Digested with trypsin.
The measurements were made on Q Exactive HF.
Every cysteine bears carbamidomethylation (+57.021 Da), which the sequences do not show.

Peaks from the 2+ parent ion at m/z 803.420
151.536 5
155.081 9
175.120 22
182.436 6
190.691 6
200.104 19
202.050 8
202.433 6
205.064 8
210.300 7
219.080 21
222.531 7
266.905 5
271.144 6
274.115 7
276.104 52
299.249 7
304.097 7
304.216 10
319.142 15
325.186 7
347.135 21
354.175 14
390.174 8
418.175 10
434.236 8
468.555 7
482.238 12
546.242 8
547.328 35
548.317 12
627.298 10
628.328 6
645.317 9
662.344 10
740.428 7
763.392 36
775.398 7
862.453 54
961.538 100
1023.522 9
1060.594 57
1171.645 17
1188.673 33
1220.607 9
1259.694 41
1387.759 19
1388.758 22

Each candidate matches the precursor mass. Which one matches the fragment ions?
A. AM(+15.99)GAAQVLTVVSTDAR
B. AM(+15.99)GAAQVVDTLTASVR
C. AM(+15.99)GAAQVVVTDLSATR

Choice C, AM(+15.99)GAAQVVVTDLSATR. Matched b and y ion counts: 11 for A, 12 for B and 16 for C.

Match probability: 0.99
Interpreted peaks: b2-CH4SO at 155.08, y1 at 175.12, int. AQ at 200.10, int. M(+15.99)G at 205.06, b2 at 219.08, b3 at 276.10, a4 at 319.14, b4 at 347.14, b5-CH4SO at 354.18, b5 at 418.18, y4 at 434.24, b6-CH4SO at 482.24, b6 at 546.24, y5 at 547.33, b7-H2O at 627.30, y6-NH3 at 645.32, y6 at 662.34, y7 at 763.39, y8 at 862.45, y9 at 961.54, y10 at 1060.59, y11-NH3 at 1171.65, y11 at 1188.67, y12 at 1259.69, y14 at 1387.76, y14 isotope at 1388.76